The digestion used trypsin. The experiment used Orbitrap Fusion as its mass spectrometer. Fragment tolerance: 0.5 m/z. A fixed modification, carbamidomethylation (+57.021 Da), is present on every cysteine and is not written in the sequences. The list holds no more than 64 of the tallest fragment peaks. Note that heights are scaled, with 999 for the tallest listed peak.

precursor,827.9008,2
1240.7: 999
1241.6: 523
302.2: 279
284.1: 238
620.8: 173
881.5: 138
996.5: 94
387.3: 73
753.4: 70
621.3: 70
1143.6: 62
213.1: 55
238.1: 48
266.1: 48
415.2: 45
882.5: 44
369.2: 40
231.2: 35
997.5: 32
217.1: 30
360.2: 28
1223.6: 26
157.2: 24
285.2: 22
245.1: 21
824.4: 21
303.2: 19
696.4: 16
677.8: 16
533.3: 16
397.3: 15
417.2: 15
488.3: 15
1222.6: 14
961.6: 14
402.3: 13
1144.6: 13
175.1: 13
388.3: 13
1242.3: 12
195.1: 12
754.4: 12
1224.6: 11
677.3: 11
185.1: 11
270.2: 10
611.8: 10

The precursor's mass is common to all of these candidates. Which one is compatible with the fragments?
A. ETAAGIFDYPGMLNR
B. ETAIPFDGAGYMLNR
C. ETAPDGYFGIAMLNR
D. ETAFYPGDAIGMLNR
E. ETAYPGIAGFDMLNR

ETAIPFDGAGYMLNR (B).

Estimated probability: 0.99
Ions assigned: y11 (1240.7), y11 isotope (1241.6), b3 (302.2), b3-18 (284.1), y11^2 (620.8), y8 (881.5), y9 (996.5), a4 (387.3), y6 (753.4), y10 (1143.6), b2-18 (213.1), b4 (415.2), y8 isotope (882.5), b2 (231.2), y9 isotope (997.5), y11-17 (1223.6), y1-18 (157.2), y7 (824.4), y5 (696.4), y4 (533.3), b4-18 (397.3), y3 (402.3), y10 isotope (1144.6), y6 isotope (754.4), y11-17 isotope (1224.6)